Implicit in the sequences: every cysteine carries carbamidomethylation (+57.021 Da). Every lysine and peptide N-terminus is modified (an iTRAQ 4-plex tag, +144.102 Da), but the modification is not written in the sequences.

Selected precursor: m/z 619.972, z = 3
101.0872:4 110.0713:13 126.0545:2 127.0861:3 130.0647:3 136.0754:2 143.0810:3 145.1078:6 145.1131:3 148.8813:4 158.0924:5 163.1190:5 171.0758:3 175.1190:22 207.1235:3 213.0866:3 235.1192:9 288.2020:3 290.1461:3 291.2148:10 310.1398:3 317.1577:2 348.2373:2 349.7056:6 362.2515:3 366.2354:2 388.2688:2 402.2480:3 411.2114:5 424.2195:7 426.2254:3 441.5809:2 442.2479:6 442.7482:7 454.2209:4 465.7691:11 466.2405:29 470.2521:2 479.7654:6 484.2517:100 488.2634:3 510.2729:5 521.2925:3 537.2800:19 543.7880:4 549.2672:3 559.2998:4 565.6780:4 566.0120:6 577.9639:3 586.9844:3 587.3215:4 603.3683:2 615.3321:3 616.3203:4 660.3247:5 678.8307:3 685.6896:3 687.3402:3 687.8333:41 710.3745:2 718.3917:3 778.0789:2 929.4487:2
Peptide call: SSTEKHDWDPPDR
ID confidence: near certain
Other candidates: none
Formula: C74[13C]6H120N22[15N]2O27; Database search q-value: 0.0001; Source protein: Sorbin and SH3 domain-containing protein 2 (SORBS2, O94875); Location: 186-198; Order taken from the database: S1-E4, K5-H6, W8-D9
Peaks accounted for:
101.0872 4 ?
110.0713 13 imm(H)
126.0545 2 ?
127.0861 3 ?
130.0647 3 ?
136.0754 2 ?
143.0810 3 ?
145.1078 6 ?
145.1131 3 ?
148.8813 4 ?
158.0924 5 y1-NH3
163.1190 5 ?
171.0758 3 ?
175.1190 22 y1
207.1235 3 ?
213.0866 3 int. DP
235.1192 9 ?
288.2020 3 ?
290.1461 3 y2
291.2148 10 ?
310.1398 3 int. DPP
317.1577 2 ?
348.2373 2 ?
349.7056 6 ?
362.2515 3 ?
366.2354 2 ?
388.2688 2 ?
402.2480 3 int. EK
411.2114 5 ?
424.2195 7 ?
426.2254 3 ?
441.5809 2 ?
442.2479 6 ?
442.7482 7 ?
454.2209 4 ?
465.7691 11 ?
466.2405 29 y4-H2O
470.2521 2 ?
479.7654 6 b6^2+
484.2517 100 y4
488.2634 3 ?
510.2729 5 ?
521.2925 3 ?
537.2800 19 b7^2+
543.7880 4 ?
549.2672 3 b4
559.2998 4 ?
565.6780 4 ?
566.0120 6 ?
577.9639 3 ?
586.9844 3 ?
587.3215 4 ?
603.3683 2 ?
615.3321 3 ?
616.3203 4 ?
660.3247 5 ?
678.8307 3 b9-H2O^2+
685.6896 3 ?
687.3402 3 ?
687.8333 41 b9^2+
710.3745 2 ?
718.3917 3 ?
778.0789 2 ?
929.4487 2 ?

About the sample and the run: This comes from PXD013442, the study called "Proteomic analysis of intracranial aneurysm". Organism(s): Homo sapiens. Experimental condition: material: brain vessel tissue; groups in itraq mix: control and three intracranial aneurysm subgroups (pooled). Protein digestion was performed with trypsin. The instrument in this experiment was LTQ Orbitrap; ions were fragmented by HCD.